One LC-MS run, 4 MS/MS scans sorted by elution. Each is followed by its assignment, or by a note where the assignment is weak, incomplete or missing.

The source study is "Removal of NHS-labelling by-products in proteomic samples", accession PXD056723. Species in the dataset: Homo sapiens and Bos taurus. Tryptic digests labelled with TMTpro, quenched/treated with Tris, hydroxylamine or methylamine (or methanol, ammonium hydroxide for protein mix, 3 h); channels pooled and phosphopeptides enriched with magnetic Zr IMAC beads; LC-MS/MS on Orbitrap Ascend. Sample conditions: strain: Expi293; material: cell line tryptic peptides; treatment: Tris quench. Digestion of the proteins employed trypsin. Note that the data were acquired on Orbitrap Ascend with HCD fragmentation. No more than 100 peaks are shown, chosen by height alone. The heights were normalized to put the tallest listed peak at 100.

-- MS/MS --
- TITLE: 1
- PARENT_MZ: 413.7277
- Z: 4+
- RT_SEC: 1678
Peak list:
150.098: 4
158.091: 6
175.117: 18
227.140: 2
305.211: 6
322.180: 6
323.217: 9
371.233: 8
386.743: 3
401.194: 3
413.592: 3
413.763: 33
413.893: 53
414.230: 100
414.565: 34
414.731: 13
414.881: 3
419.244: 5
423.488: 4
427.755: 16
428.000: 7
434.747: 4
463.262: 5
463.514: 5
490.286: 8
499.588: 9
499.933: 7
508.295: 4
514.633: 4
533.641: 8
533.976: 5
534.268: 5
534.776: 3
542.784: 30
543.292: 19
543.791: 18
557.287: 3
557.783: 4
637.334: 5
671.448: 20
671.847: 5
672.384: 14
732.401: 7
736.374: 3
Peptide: unknown

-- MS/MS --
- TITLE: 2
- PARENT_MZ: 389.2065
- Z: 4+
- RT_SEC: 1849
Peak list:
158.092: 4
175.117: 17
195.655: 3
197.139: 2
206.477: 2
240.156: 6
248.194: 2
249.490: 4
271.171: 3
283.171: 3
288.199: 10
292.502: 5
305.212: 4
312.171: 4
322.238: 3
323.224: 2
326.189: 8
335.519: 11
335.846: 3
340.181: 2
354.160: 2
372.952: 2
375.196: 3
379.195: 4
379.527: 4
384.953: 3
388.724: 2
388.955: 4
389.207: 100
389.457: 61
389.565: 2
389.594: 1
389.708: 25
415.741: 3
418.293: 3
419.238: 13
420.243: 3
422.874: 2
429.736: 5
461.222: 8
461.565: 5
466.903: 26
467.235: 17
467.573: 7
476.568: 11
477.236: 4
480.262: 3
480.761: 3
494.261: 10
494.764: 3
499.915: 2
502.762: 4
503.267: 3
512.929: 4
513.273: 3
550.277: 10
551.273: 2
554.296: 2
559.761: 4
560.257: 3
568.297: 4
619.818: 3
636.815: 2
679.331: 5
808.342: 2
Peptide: [+304.2071]-RREEEMMIR
Confidence in the match: good, 85%
Other contenders: anything else - speculative, 15%
Fragment annotation:
389.21	precursor++++
389.46	precursor++++ isotope
389.71	precursor++++ 2nd isotope
175.12	y1
419.24	y3
335.52	b5+++
288.20	y2
550.28	y4
494.26	b5-NH3++
292.50	b4+++
679.33	y5
429.74	b4-NH3++
379.20	b6+++
158.09	y1-NH3
249.49	b3+++
305.21	tag ion
379.53	b6+++ isotope
502.76	b5++
568.30	b6++
420.24	y3 isotope
494.76	b5-NH3++ isotope
503.27	b5++ isotope
384.95	precursor-NH3++++
271.17	y2-NH3
422.87	b7+++
206.48	b2+++

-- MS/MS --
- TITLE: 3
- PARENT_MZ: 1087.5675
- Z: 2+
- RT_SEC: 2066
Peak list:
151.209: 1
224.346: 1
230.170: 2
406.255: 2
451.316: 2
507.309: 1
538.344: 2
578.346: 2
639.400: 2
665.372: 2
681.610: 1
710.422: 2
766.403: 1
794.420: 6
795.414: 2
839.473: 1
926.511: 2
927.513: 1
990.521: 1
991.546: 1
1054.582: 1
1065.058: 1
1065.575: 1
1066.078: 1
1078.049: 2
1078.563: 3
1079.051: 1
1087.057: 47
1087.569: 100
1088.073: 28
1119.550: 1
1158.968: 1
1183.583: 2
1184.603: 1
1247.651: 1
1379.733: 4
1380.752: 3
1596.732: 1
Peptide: unidentified
Several fragments fit a peptide of similar m/z: [+304.2071]-TTASEPVEQSEATSK[+304.2071], charge 2, m/z 1087.07; its peaks: b2 507.31, b3 578.35, y3 639.40, b5 794.42, y5 839.47, y6 926.51, b9 1247.65, y10 1379.73

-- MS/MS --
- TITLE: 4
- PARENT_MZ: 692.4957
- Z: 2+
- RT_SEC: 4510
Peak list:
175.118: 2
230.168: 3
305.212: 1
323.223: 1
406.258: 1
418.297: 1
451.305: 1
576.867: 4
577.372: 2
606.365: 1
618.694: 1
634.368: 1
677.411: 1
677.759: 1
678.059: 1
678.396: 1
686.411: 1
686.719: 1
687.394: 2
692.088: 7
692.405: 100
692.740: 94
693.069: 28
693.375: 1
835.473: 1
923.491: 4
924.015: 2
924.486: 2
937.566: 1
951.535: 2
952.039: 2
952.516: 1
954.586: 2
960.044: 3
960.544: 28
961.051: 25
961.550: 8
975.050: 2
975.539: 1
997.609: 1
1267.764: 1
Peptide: [+304.2071]-LLLLLLLLR
Confidence in the match: speculative, 15%
Other contenders: [+304.2071]-LLLLLLILR - speculative, 15%; anything else - fair, 70%
Fragment annotation (top candidate):
175.12	y1
305.21	tag ion
418.30	b1